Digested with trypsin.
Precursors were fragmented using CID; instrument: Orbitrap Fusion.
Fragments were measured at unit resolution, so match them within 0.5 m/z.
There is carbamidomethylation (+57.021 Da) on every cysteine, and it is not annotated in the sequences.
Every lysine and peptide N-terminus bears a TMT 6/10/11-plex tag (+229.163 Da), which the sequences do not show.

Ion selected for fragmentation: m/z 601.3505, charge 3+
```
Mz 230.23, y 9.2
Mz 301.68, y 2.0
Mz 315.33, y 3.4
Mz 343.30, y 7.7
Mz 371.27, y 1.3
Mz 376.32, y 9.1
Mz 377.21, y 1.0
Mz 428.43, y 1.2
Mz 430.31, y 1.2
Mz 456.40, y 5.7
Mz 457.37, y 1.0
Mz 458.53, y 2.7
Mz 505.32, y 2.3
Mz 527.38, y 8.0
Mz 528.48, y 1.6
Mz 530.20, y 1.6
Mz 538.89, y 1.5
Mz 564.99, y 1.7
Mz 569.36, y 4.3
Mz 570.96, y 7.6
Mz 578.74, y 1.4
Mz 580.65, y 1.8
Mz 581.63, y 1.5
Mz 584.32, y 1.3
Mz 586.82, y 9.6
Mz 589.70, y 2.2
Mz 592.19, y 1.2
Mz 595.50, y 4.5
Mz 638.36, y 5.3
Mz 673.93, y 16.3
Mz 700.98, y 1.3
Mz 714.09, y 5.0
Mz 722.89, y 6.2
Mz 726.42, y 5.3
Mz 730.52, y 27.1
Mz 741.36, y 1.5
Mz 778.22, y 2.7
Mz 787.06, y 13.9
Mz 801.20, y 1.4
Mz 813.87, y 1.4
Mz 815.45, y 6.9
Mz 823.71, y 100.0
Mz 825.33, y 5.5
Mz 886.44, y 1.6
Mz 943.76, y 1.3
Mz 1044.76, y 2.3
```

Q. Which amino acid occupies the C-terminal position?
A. The residue is lysine (K).

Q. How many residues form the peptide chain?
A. Number of residues: 12.

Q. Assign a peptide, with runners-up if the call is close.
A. LIAAQCGTRPEK
Estimated confidence: 99%

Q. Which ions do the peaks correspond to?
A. y11^2+ = 730.52; y10^2+ = 673.93; y1 = 376.32; b3 = 527.38; b1 = 343.30; b2 = 456.40; y9^2+ = 638.36; b5 = 726.42; b11^2+ = 714.09; prec-H2O^3+ = 595.50; a1 = 315.33; b8 = 1044.76; y2 = 505.32; y3^2+ = 301.68; b3 M+1 = 528.48; y1 M+1 = 377.21; b2 M+1 = 457.37

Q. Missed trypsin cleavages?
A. No site was missed.